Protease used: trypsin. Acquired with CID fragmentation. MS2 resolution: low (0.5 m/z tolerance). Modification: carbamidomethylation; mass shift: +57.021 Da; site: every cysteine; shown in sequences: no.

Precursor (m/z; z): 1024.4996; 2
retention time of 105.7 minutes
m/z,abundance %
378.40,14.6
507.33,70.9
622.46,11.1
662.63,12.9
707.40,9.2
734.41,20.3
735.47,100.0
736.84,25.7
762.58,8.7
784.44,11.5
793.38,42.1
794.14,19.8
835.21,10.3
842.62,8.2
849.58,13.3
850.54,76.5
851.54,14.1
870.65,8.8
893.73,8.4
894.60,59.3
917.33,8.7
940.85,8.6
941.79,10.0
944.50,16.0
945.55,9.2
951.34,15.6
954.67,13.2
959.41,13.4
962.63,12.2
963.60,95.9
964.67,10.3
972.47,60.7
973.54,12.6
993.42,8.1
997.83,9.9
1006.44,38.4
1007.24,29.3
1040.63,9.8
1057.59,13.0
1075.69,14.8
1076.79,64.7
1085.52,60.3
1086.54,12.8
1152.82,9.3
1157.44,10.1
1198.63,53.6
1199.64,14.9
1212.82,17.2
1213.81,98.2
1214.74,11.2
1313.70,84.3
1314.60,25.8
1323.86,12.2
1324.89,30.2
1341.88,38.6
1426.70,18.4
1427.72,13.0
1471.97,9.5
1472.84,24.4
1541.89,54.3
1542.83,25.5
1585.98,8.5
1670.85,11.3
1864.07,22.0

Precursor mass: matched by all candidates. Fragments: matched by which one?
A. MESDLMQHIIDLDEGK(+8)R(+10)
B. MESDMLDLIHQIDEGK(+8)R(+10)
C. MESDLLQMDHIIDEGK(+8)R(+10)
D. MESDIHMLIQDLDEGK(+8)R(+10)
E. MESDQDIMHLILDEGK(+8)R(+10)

Candidate A, MESDLMQHIIDLDEGK(+8)R(+10).

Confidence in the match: 0.99
Annotated peaks:
y3: 378.40
y4: 507.33
y5: 622.46
y11-H2O++: 662.63
b6: 707.40
y6: 735.47
y13++: 793.38
y7: 850.54
y7 isotope: 851.54
y15++: 894.60
a8: 944.50
y8: 963.60
y8 isotope: 964.67
b8: 972.47
b8 isotope: 973.54
a9: 1057.59
y9: 1076.79
b9: 1085.52
b9 isotope: 1086.54
b10: 1198.63
b10 isotope: 1199.64
y10: 1213.81
y10 isotope: 1214.74
b11: 1313.70
b11 isotope: 1314.60
y11-H2O: 1323.86
y11: 1341.88
b12: 1426.70
b12 isotope: 1427.72
y12: 1472.84
b13: 1541.89
b13 isotope: 1542.83
y13: 1585.98
b14: 1670.85
b16: 1864.07